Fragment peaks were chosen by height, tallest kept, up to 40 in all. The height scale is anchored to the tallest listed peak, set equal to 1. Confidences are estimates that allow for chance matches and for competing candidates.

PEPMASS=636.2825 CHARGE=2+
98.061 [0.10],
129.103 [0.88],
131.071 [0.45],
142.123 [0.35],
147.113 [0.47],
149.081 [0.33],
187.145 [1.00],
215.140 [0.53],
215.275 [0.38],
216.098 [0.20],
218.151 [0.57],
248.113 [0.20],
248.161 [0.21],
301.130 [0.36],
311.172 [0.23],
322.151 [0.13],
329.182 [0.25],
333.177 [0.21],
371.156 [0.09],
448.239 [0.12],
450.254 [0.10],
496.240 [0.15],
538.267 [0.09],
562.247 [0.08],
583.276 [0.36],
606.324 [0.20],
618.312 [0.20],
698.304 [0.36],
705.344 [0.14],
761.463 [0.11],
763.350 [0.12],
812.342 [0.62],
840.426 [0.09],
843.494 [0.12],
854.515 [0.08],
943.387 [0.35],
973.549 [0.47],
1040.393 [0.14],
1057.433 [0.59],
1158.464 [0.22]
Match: LTNMNDSYDAK [almost certain, 99%]
Mass error: +0.4 ppm | Bonds covered: 10 of 10 | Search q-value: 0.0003 | Taxon: Plasmodium falciparum | Precursor neutral mass: 1270.550 Da
Ions assigned: y1-H2O = 129.10, y1 = 147.11, a2 = 187.15, b2 = 215.14, int TN = 216.10, y2 = 218.15, b3-H2O = 311.17, b3 = 329.18, y3 = 333.18, y4 = 496.24, y5 = 583.28, y6 = 698.30, y7 = 812.34, y8 = 943.39, y9-NH3 = 1040.39, y9 = 1057.43, y10 = 1158.46

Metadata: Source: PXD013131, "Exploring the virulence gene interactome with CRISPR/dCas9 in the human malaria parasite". Taxonomy: Plasmodium falciparum 3D7. Conditions of this sample: strain: 3D7. Proteins were digested with trypsin. Instrument and fragmentation method: Q Exactive HF-X, HCD.